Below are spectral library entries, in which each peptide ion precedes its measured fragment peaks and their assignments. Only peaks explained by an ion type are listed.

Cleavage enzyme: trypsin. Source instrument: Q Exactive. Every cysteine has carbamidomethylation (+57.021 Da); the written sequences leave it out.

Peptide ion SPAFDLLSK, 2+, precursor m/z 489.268
120.08 100 imm. F
129.10 32 y1-H2O
130.09 17 y1-NH3
141.10 16 int(PA-CO)
147.11 26 y1
157.10 49 a2
169.10 18 int(PA)
185.09 32 b2
201.12 8 int(LS)
234.15 24 y2
256.13 11 b3
334.14 22 int(AFD)
347.23 14 y3
376.19 10 int(FDL)
431.19 8 int(PAFD)
445.75 26 y8++
447.22 9 int(AFDL)
460.31 14 y4
575.34 13 y5
722.41 34 y6
793.44 39 y7
Estimated confidence: high

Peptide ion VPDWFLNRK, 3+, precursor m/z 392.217
120.08 30 imm. F
129.10 27 y1-H2O
159.09 60 imm. W
185.09 46 int(PD-CO)
213.09 68 int(PD)
274.12 34 int(DW-CO)
302.11 25 int(DW)
359.19 23 y8+++
399.16 27 int(PDW)
400.23 7 y3-NH3
417.25 45 y3
432.25 24 y6++
489.76 14 y7++
530.34 65 y4
538.29 24 y8++
677.41 100 y5
863.49 74 y6
978.51 63 y7
Estimated confidence: high

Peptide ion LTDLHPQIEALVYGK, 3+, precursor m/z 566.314
102.06 7 imm. E
110.07 100 imm. H
129.10 33 y1-H2O
130.09 19 y1-NH3
136.08 38 imm. Y
147.11 29 y1
186.12 8 y2-H2O
187.14 72 a2
204.13 56 y2
215.14 21 b2
226.12 18 int(PQ)
251.15 20 int(LH)
339.20 14 int(PQI)
366.18 30 int(DLH)
367.20 76 y3
466.27 16 y4
467.22 23 int(TDLH)
539.28 14 int(PQIEA)
627.84 15 y11++
650.39 12 y6
652.37 20 int(PQIEAL)
779.42 6 y7
792.42 26 y14++
892.51 6 y8
1117.62 75 y10
Estimated confidence: high